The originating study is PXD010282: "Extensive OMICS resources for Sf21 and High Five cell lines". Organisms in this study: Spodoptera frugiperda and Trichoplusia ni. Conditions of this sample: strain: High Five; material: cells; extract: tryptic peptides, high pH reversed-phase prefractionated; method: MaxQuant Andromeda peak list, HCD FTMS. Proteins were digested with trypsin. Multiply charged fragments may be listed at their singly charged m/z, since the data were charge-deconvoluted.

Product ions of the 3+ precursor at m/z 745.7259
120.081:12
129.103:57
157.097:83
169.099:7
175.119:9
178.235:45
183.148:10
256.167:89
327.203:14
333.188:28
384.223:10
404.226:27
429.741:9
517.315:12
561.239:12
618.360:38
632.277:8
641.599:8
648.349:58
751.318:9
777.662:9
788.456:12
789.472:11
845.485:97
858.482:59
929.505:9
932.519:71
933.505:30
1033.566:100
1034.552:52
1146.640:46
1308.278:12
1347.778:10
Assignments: {"175.119": "y1", "333.188": "y3", "404.226": "y4", "517.315": "y5", "618.360": "y6", "788.456": "y8", "845.485": "y9", "932.519": "y10", "1033.566": "y11", "1146.640": "y12", "157.097": "b1", "256.167": "b2", "327.203": "b3", "384.223": "b4", "129.103": "a1", "120.081": "imm F"}
Peptide candidates:
#1 [Carbamyl]-IVAGFDNESLLTSGGLTIAGTR (90%)
Cleavages seen: 14 of 21
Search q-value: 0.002
Protein's organism: Trichoplusia ni
Order not shown by the fragments: F5-L10, G15-L16, G20-T21